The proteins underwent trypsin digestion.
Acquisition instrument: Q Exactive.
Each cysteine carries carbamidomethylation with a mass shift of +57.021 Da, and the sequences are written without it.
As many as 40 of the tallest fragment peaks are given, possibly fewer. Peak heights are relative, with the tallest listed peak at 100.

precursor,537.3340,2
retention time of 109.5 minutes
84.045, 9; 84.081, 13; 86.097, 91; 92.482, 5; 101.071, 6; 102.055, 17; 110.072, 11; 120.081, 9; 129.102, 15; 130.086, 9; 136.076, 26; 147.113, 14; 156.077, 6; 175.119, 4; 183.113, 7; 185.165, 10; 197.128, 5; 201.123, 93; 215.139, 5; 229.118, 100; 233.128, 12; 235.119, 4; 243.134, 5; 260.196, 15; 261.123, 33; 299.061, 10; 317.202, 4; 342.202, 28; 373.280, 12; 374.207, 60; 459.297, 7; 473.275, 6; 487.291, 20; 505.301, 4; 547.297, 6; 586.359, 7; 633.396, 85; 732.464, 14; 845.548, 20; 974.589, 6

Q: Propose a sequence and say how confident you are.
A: VELVPYLLK
Chance of being right: 0.99
Other candidates: none

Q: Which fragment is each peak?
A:
y1 147.113
y2 260.196
y3 373.280
y5 633.396
y5^2 317.202
y6 732.464
y7 845.548
y8 974.589
b2 229.118
b3 342.202
y1-18 129.102
y1-17 130.086
a2 201.123
int(VP) 197.128
int(EL-28) 215.139
int(PY-28) 233.128
int(EL) 243.134
int(PY) 261.123
int(PYL) 374.207
int(LVPY) 473.275
int(PYLL) 487.291
imm. E-18 84.045
imm. K-17 84.081
imm. L/I 86.097
imm. E 102.055
imm. Y 136.076

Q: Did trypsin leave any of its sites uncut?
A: Zero.